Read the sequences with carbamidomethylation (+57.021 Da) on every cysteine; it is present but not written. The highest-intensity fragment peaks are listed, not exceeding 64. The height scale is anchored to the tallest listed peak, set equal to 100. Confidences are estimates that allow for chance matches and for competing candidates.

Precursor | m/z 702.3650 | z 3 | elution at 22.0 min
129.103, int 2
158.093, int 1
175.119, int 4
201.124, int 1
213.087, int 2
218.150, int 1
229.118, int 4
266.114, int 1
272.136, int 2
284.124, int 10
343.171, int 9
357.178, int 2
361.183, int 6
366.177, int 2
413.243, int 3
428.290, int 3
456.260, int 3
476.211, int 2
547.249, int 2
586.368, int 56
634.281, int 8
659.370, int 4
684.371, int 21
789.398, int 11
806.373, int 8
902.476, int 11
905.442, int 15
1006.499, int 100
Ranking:
1) KISTTEEIAQVGTISAN(deam)GER - 0.90
PTMs: deamidation on N17
Theoretical neutral mass: 2104.0648 Da
Error: +4.0 ppm
Bond coverage: 7 of 19
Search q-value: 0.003
Protein match: Uncharacterized protein (PPAR00522_LOCUS16354, A0A7S0V829)
Neutral mass: 2104.073 Da
Residues whose order the peaks leave open: K1-E7, I8-V11, G12-I14, G18-E19
Fragment matches: {"y1": 175.119, "y3": 361.183, "y4": 476.211, "y5": 547.249, "y6": 634.281, "y9": 905.442, "b7": 789.398, "y1-NH3": 158.093, "y3-H2O": 343.171, "b4-NH3": 413.243}

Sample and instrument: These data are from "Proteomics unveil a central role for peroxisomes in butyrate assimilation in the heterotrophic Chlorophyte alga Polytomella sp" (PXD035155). Sample from Polytomella sp. SAG 198.80. Sample conditions: strain: SAG 198.80; material: cells; medium: HAP medium with acetate (1 gC/L); time: exponential growth phase. Cleaved with trypsin. Instrument for these spectra: Q Exactive HF.